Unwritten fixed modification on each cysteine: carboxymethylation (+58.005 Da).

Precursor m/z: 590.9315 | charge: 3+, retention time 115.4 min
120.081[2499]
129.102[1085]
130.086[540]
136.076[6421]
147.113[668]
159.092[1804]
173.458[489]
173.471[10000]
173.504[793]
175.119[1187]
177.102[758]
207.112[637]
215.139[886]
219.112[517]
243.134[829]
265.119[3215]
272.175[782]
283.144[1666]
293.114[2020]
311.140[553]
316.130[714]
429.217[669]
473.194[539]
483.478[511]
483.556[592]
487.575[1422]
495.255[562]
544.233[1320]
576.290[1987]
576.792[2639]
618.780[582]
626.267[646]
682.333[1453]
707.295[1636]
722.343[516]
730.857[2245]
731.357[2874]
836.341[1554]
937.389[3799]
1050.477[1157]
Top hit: YEIEWITEYACHR 99%
Modifications: only the fixed ones; Elemental formula: C80H111N19O25S; Theoretical neutral mass: 1769.7719 Da; Mass error: +0.4 ppm; Intensity explained: 40%; Bonds covered: 9 of 12; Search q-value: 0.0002; Species: Homo sapiens; Precursor neutral mass: 1769.773 Da; Residues the ladder does not order: Y1-E2, I3-E4, C11-H12
Fragment ions: 136.076: Y immonium | 159.092: W immonium | 175.119: y1 | 265.119: a2 | 293.114: b2 | 429.217: int(IEW) | 473.194: y3 | 544.233: y4 | 618.780: y9++ | 707.295: y5 | 836.341: y6 | 937.389: y7 | 1050.477: y8

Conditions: The sample was prepared from Homo sapiens. Sample details: material: immortalized podocytes, streptavidin pulldown; treatment: BioID bait Rac1; genotype: nucleotide-free mutant. Enzymatic digestion was performed using trypsin. The measurements were made on Orbitrap Fusion.